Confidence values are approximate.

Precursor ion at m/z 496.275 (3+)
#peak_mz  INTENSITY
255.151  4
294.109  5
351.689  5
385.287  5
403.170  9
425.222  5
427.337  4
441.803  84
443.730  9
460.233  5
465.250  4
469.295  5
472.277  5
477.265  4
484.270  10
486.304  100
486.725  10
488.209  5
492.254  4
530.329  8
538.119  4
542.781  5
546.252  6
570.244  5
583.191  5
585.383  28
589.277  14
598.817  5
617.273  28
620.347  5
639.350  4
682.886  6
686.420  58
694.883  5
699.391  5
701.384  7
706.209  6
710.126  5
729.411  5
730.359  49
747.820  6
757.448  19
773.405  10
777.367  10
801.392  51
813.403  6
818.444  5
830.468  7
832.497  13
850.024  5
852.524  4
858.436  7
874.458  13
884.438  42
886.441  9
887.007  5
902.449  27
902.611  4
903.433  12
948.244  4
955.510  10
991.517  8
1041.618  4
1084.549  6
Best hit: AMREELATVTIPR
Estimated probability: 90%
Mods: none; Chemical formula: C63H111N19O20S; Share of listed intensity explained: 53%; Bond coverage: 5 of 12; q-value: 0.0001; Order taken from the database: A1-E5, T10-R13
Explained peaks: 486.304 -> y_4, 686.420 -> y_6, 801.392 -> b_7, 730.359 -> b_6, 884.438 -> b_8-H2O, 617.273 -> b_5, 585.383 -> y_5, 902.449 -> b_8, 757.448 -> y_7, 589.277 -> a_5, 1084.549 -> b_10-H2O, 542.781 -> b_10-H2O²⁺, 699.391 -> y_12-H2O²⁺, 492.254 -> b_9-H2O²⁺, 852.524 -> y_8-H2O

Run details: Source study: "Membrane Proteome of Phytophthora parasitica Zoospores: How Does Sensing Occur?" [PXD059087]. The sample derives from Phytophthora nicotianae. Digestion was done with trypsin. The experiment used timsTOF Pro as its mass spectrometer.